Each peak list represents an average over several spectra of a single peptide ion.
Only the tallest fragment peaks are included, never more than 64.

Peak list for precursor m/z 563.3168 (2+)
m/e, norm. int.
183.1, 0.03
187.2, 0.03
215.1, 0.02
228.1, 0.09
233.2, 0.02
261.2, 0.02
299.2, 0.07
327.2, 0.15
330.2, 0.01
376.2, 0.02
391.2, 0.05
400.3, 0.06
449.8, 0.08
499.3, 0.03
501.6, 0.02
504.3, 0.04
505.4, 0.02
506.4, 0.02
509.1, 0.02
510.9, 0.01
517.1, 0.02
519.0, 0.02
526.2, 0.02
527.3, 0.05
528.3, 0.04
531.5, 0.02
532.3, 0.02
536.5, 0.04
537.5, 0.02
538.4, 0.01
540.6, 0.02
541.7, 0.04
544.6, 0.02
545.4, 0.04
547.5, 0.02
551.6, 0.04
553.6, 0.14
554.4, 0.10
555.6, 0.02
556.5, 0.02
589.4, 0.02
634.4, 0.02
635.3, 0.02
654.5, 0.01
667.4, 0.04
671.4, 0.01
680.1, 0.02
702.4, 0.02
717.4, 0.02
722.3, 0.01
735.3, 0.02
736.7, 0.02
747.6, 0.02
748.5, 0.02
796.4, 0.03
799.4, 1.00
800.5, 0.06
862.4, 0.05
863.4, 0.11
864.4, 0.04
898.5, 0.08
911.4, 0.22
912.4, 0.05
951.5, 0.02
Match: GAVVPLDEVAR, 99%
Molecular formula: C49H84N14O16
Monoisotopic mass: 1124.6190 Da
Share of listed intensity explained: 53%
Backbone bonds with an ion: 3 of 10
Peaks accounted for: b3 = 228.1 | a4 = 299.2 | b4 = 327.2 | y7^2+ = 400.3 | y8^2+ = 449.8 | y9^2+ = 499.3 | b7-H2O = 634.4 | y7 = 799.4 | y7 13C = 800.5 | b9-H2O = 862.4 | b9-NH3 = 863.4 | b9-NH3 13C = 864.4 | y8 = 898.5

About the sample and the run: Sampled organism(s): Schizosaccharomyces pombe. How were the ions fragmented? By CID. Fragments were measured at unit resolution, so match them within 0.5 m/z.